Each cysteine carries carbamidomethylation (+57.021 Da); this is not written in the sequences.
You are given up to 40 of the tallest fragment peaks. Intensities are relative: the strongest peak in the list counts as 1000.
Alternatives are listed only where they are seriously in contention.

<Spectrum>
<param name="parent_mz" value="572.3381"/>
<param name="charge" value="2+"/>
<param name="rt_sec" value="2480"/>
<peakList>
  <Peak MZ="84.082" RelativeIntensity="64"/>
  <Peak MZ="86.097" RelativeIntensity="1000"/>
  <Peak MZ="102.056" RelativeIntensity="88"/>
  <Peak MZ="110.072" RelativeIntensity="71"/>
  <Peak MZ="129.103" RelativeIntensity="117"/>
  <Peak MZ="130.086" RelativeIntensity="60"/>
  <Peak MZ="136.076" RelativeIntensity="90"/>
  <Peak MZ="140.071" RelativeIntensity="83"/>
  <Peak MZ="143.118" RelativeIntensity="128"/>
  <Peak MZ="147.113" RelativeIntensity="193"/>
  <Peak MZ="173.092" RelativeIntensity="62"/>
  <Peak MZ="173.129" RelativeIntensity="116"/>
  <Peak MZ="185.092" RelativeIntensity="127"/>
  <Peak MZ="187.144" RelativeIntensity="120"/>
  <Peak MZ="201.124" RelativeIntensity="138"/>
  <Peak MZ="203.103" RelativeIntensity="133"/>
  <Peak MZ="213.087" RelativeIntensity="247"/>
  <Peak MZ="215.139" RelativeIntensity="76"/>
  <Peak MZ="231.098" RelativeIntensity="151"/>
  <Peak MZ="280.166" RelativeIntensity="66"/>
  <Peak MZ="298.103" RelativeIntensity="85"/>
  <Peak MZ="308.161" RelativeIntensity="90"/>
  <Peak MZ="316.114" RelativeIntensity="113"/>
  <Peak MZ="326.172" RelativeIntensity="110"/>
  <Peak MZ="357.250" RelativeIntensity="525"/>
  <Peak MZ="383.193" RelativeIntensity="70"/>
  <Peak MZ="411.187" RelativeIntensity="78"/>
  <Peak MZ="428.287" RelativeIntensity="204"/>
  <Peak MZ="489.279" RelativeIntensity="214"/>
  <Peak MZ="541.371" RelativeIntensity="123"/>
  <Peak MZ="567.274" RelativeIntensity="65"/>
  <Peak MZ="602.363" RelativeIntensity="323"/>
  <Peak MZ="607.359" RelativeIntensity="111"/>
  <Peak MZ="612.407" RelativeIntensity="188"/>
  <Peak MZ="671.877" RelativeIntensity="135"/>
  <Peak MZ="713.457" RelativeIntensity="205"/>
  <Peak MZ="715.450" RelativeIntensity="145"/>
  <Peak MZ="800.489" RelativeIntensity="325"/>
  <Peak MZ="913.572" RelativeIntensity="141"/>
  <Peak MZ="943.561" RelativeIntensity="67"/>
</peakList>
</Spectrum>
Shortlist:
- ETLSTALAPLK (very strong)
Chemical formula: C51H90N12O17 | Calculated monoisotopic mass: 1142.6547 Da | Bond coverage: 8 of 10 | Observed mass: 1142.662 Da
Assignments: 147.113 = y1 +K; 357.250 = y3 +PL; 428.287 = y4 +A; 541.371 = y5 +L; 612.407 = y6 +A; 713.457 = y7 +T; 800.489 = y8 +S; 913.572 = y9 +L; 231.098 = b2 +ET; 129.103 = y1-18; 130.086 = y1-17; 213.087 = b2-18; 326.172 = b3-18; 102.056 = a1; 203.103 = a2; 173.092 = int TA; 173.129 = int LS-28; 187.144 = int TL-28; 201.124 = int LS; 215.139 = int TL; 84.082 = Imm-K-17; 86.097 = Imm-L/I

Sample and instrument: Species of origin: Photorhabdus laumondii. The digest was prepared with trypsin. MS/MS acquired on Q Exactive.